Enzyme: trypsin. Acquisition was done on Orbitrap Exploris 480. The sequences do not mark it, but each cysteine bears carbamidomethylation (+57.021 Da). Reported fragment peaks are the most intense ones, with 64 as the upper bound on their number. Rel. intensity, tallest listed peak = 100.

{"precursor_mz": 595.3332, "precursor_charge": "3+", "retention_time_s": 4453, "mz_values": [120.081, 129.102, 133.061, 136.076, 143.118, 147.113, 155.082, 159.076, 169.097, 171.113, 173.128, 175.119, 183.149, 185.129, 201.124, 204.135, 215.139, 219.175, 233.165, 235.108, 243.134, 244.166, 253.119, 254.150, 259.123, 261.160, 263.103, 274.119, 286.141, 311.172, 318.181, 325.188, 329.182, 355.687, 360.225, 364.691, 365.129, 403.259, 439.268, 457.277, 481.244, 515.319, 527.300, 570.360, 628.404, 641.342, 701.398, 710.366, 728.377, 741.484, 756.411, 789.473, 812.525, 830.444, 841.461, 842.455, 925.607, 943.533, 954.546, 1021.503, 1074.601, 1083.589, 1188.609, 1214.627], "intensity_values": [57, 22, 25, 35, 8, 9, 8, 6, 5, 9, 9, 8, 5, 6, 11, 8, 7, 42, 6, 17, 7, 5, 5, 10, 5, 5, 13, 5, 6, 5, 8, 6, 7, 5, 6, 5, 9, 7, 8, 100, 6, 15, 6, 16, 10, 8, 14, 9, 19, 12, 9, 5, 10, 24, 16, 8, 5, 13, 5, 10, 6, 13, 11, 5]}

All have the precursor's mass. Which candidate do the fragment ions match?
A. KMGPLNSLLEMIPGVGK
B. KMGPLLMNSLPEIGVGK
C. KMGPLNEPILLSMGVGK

Result: A, KMGPLNSLLEMIPGVGK. Matched fragment ions of the b and y series: 16 for A, 4 for B and 5 for C.

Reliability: secure, 99%
Identified fragments: 147.113 (y1) | 204.135 (y2) | 360.225 (y4) | 457.277 (y5) | 570.360 (y6) | 701.398 (y7) | 830.444 (y8) | 943.533 (y9) | 527.300 (b5) | 641.342 (b6) | 728.377 (b7) | 364.691 (b7^2) | 841.461 (b8) | 954.546 (b9) | 1083.589 (b10) | 1214.627 (b11) | 129.102 (y1-18) | 710.366 (b7-18) | 355.687 (b7-18^2) | 254.150 (internal PGV) | 311.172 (internal PGVG) | 325.188 (internal PLN)
Further peaks fit a co-eluting peptide: DFLAILPISAK, charge 2, m/z 594.36; its peaks: 263.103 (b2) | 515.319 (y5) | 628.404 (y6) | 741.484 (y7) | 812.525 (y8) | 925.607 (y9)